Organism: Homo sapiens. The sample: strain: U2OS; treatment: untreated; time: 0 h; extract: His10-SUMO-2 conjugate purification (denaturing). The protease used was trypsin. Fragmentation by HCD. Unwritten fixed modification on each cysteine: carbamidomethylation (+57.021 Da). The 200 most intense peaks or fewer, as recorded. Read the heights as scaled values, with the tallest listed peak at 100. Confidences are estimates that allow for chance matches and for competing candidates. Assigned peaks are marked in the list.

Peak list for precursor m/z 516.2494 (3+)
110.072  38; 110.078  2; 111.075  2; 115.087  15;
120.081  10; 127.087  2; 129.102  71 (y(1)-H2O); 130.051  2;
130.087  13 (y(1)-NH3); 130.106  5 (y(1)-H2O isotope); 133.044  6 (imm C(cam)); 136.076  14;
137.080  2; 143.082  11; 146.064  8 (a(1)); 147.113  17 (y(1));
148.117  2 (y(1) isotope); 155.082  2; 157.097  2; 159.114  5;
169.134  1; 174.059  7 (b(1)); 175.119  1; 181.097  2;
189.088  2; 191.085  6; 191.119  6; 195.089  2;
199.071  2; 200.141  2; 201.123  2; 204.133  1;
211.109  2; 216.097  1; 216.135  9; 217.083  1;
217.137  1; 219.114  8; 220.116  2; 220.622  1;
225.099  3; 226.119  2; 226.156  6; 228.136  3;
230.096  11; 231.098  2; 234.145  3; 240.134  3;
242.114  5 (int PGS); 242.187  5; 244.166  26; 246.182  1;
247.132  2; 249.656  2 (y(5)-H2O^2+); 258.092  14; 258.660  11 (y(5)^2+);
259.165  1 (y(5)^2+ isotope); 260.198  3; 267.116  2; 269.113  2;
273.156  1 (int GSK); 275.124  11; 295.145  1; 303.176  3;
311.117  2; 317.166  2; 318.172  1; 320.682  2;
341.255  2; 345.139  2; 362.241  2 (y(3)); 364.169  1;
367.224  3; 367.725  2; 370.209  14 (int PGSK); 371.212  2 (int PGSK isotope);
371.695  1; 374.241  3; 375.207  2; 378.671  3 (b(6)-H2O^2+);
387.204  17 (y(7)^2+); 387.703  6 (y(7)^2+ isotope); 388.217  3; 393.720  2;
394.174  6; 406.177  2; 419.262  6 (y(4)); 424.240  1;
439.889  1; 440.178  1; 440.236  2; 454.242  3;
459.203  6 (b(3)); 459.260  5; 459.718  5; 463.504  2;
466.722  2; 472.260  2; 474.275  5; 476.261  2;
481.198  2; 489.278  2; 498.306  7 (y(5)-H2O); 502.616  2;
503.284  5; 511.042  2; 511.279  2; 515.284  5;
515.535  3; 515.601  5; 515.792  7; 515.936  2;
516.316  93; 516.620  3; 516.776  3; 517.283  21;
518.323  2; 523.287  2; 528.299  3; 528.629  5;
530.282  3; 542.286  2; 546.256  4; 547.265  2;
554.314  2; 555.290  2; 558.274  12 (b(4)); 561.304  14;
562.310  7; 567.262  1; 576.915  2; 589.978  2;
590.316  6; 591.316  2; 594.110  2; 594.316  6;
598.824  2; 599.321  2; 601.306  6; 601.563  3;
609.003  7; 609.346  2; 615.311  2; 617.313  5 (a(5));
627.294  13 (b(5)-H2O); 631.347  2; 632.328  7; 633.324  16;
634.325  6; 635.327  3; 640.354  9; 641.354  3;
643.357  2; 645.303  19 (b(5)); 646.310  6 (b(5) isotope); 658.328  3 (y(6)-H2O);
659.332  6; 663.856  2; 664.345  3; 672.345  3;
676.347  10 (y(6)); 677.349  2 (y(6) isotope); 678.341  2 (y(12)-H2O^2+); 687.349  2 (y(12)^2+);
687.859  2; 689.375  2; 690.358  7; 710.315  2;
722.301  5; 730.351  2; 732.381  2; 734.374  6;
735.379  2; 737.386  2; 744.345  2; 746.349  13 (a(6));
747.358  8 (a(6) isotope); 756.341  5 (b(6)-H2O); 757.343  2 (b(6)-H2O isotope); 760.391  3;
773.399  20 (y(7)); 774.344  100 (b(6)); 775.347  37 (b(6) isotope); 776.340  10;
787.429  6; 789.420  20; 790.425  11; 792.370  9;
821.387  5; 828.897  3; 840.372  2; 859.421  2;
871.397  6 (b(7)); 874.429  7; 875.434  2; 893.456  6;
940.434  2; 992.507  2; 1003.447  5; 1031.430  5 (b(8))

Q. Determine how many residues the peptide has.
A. 13 amino acid residues.

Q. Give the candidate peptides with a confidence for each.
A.
1) [+42.0106]-MERVSEPCPGSKK | 0.99